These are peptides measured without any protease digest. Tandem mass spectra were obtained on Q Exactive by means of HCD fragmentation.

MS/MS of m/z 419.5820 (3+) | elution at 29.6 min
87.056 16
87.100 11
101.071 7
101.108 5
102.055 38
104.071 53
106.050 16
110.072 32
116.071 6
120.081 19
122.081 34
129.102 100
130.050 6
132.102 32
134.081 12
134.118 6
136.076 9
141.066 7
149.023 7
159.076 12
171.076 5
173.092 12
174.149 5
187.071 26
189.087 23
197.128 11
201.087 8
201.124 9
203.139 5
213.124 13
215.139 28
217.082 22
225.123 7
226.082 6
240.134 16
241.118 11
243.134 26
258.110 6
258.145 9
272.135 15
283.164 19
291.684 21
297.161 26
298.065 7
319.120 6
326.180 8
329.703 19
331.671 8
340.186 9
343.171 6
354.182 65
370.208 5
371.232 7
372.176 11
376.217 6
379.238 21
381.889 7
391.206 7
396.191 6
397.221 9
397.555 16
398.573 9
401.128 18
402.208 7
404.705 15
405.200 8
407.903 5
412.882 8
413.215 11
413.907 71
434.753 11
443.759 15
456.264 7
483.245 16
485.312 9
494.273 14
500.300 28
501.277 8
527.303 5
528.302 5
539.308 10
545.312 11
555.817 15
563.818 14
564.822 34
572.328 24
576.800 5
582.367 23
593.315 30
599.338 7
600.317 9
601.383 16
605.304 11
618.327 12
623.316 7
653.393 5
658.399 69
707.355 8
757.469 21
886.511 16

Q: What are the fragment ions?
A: 132.102 [y1 +I], 203.139 [y2 +A], 601.383 [y6], 658.399 [y7 +G], 329.703 [y7++], 757.469 [y8 +V], 379.238 [y8++], 886.511 [y9 +E], 443.759 [y9++], 500.300 [y10++ +I], 564.822 [y11++ +E], 258.145 [b2 +KE], 371.232 [b3 +I], 599.338 [b5 +EV], 434.753 [y9-H2O++], 555.817 [y11-H2O++], 240.134 [b2-H2O], 241.118 [b2-NH3], 483.245 [b4-NH3], 101.108 [a1], 413.907 [precursor-NH3+++], 372.176 [internal EIE], 102.055 [imm E]

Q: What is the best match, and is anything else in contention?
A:
- KEIEVGGGRKAI | 0.99

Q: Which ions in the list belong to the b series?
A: b2, b3 and b5.

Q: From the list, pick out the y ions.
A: y1, y2, y6, y7, y8, y9, y10 and y11.